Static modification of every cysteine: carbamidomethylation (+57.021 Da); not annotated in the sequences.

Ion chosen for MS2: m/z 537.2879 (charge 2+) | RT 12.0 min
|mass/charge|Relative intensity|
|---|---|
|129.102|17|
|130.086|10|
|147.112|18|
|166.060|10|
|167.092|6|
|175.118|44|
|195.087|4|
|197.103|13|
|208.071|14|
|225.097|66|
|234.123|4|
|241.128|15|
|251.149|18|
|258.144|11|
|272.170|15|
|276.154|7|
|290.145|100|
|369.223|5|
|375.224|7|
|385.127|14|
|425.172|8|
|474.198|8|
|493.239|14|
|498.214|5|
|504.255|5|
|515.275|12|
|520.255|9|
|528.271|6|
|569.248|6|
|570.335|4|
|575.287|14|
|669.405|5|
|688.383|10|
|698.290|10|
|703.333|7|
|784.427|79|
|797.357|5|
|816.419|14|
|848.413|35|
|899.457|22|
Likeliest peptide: TRLQAVDDR
P(correct): 0.99
Not ruled out: -
Molecular formula: C43H76N16O16
Calculated monoisotopic mass: 1072.5625 Da
Explained intensity: 43%
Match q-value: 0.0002
Precursor neutral mass: 1072.561 Da
Order not shown by the fragments: T1-R2, Q4-A5
Peak identities:
y2: 290.145
b7: 784.427
y1: 175.118
b8: 899.457
b2-NH3: 241.128
y7: 816.419
y6: 703.333
b6: 669.405
b5: 570.335

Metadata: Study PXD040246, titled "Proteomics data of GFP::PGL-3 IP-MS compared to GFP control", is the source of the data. The sample was sourced from Caenorhabditis elegans. Conditions of this sample: material: embryos; treatment: heat stress (26 °C); extract: GFP-Trap immunoprecipitation. Protease used: trypsin. Mass spectrometer Orbitrap Exploris 480, fragmentation HCD.